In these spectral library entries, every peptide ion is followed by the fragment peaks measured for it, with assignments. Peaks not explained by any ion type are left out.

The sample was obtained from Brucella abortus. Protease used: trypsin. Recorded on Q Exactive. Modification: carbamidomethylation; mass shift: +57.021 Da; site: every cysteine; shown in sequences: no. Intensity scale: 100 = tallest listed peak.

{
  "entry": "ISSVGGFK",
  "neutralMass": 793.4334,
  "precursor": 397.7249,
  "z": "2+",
  "m_z": [120.081, 129.103, 130.087, 147.113, 159.114, 173.129, 183.114, 187.108, 201.124, 270.146, 276.172, 294.182, 301.151, 333.192, 351.204, 408.228, 507.294, 594.326, 663.346, 664.338, 681.358],
  "rel_int": [7, 10, 5, 11, 5, 22, 2, 4, 10, 3, 2, 14, 2, 2, 12, 45, 15, 48, 7, 2, 100],
  "ion": ["F immonium", "y1-H2O", "y1-NH3", "y1", "int. SV-CO", "a2", "b2-H2O", "int. SV", "b2", "b3-H2O", "y2-H2O", "y2", "int. SVGG", "y3-H2O", "y3", "y4", "y5", "y6", "y7-H2O", "y7-NH3", "y7"]
}
Confidence in the match: confident, 99%

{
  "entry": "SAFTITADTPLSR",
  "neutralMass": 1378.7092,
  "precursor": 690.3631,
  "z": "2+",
  "m_z": [120.081, 131.082, 159.077, 175.120, 187.145, 197.129, 215.140, 389.182, 407.195, 455.266, 472.289, 502.267, 573.337, 688.364, 759.402, 842.438, 860.451, 973.532, 1074.587],
  "rel_int": [45, 7, 8, 15, 10, 3, 6, 33, 13, 2, 14, 6, 43, 20, 25, 4, 100, 30, 22],
  "ion": ["F immonium", "a2", "b2", "y1", "int. TI-CO", "int. TI-H2O", "int. TI", "b4-H2O", "b4", "y4-NH3", "y4", "b5-H2O", "y5", "y6", "y7", "y8-H2O", "y8", "y9", "y10"]
}
Confidence in the match: confident, 99%

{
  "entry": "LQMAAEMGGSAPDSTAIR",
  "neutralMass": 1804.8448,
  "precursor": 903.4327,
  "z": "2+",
  "m_z": [143.082, 203.085, 214.156, 225.124, 242.151, 260.107, 272.123, 274.122, 314.119, 331.144, 332.128, 373.192, 402.180, 403.165, 444.228, 515.264, 547.322, 626.293, 644.309, 759.401, 775.353, 830.440, 917.474, 974.491, 1031.514, 1162.555, 1273.585, 1291.599, 1362.636, 1433.675, 1564.715],
  "rel_int": [2, 4, 2, 9, 54, 6, 2, 10, 4, 10, 2, 19, 2, 11, 9, 3, 29, 2, 8, 46, 2, 26, 19, 36, 100, 71, 7, 46, 41, 30, 30],
  "ion": ["int. AA", "int. MA", "a2", "b2-NH3", "b2", "int. QM", "int. AAE", "int. MAA", "int. AEM-H2O", "int. QMA", "int. AEM", "b3", "int. QMAA", "int. MAAE", "b4", "b5", "y5", "b6-H2O", "b6", "y7", "b7", "y8", "y9", "y10", "y11", "y12", "y13-H2O", "y13", "y14", "y15", "y16"]
}
Confidence in the match: confident, 99%

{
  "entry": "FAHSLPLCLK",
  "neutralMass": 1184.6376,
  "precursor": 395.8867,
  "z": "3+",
  "m_z": [120.081, 129.102, 130.087, 133.044, 147.113, 207.088, 209.103, 225.099, 246.126, 260.197, 274.122, 296.134, 315.686, 356.172, 371.177, 420.228, 425.193, 443.202, 484.262, 533.314, 538.279, 556.290, 630.366],
  "rel_int": [100, 28, 10, 7, 25, 19, 23, 27, 40, 22, 31, 7, 34, 37, 50, 72, 27, 27, 9, 57, 20, 19, 79],
  "ion": ["F immonium", "y1-H2O", "y1-NH3", "C(cam) immonium", "y1", "int. HS-H2O", "int. AH", "int. HS", "int. LC-CO", "y2", "int. LC", "int. AHS", "y5(2+)", "b3", "int. PLC", "y3", "b4-H2O", "b4", "int. LPLC", "y4", "b5-H2O", "b5", "y5"]
}
Confidence in the match: confident, 99%